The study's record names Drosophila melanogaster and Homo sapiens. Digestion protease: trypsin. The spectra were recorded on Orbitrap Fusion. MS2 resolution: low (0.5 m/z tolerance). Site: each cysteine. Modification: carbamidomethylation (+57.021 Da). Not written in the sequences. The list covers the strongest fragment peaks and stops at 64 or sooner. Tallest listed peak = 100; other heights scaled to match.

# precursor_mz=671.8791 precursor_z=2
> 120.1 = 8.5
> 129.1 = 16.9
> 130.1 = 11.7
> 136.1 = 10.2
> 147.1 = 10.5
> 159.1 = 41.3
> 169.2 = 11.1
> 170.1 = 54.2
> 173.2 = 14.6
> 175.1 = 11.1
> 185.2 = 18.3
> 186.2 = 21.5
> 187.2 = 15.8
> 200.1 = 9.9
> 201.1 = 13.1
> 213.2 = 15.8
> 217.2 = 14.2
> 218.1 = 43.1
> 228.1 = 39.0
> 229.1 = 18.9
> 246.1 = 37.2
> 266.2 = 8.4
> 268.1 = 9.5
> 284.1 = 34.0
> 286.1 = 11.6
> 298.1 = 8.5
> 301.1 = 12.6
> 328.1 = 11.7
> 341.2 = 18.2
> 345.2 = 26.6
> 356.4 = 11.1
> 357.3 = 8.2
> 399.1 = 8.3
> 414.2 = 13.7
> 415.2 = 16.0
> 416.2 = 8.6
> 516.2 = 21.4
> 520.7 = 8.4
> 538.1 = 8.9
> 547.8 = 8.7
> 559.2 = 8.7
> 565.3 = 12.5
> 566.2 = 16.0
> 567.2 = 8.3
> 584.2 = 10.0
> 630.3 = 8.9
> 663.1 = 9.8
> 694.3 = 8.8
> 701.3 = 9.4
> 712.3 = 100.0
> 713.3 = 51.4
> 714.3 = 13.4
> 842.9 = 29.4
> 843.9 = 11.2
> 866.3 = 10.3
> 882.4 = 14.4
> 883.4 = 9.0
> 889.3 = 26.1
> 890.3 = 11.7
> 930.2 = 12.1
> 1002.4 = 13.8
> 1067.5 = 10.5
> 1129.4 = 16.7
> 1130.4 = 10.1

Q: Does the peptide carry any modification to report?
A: Modifications to report: none.

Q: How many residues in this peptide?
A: Peptide length = 14 residues.

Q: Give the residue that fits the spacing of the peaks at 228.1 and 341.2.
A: Difference 113.1, in line with leucine or isoleucine (L/I) (residue mass 113.1).

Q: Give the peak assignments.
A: 147.1 = y1, 246.1 = y2, 559.2 = y6, 630.3 = y7, 701.3 = y8, 889.3 = y10, 1002.4 = y11, 228.1 = b2, 341.2 = b3, 129.1 = y1-H2O, 200.1 = a2, 890.3 = y10 M+1

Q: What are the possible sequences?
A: LNIIGMAAGGAQVK (firm, 99%)